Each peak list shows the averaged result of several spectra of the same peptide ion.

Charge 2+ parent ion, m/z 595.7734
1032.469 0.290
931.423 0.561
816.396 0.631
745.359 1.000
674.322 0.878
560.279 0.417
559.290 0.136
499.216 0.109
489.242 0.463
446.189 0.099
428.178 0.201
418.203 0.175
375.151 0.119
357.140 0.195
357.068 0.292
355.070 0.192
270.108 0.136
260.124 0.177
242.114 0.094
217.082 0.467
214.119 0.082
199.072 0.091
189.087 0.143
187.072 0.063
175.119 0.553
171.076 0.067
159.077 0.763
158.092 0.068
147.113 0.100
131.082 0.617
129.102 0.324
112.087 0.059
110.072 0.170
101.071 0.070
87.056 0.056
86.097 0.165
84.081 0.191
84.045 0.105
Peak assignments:
ion	m/z
y7	745.36
y6	674.32
b2	159.08
y8	816.40
a2	131.08
y9	931.42
y1	175.12
internal TD	217.08
y4	489.24
y5	560.28
y10	1032.47
b5-H2O	428.18
b4-H2O	357.14
b3	260.12
y3	418.20
internal TD-CO	189.09
b4	375.15
b6-H2O	499.22
imm. Q-NH3	84.05
b5	446.19
b3-H2O	242.11
internal TD-H2O	199.07
imm. Q	101.07
y1-NH3	158.09
internal DA	187.07
imm. R-NH3	112.09
imm. N	87.06
Proposed peptides:
1. SATDAANAAQN[Deamidated]R | confident
Modified residues: deamidation on N11; Calculated mass: 1189.5323 Da; Intensity explained: 82%; Source protein: Outer membrane protein assembly factor BamC (bamC, P0A903); Position in protein: 212-223; Residues the ladder does not order: S1-A2, Q10-N11

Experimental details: Organism(s): Escherichia coli. Fragmentation = HCD.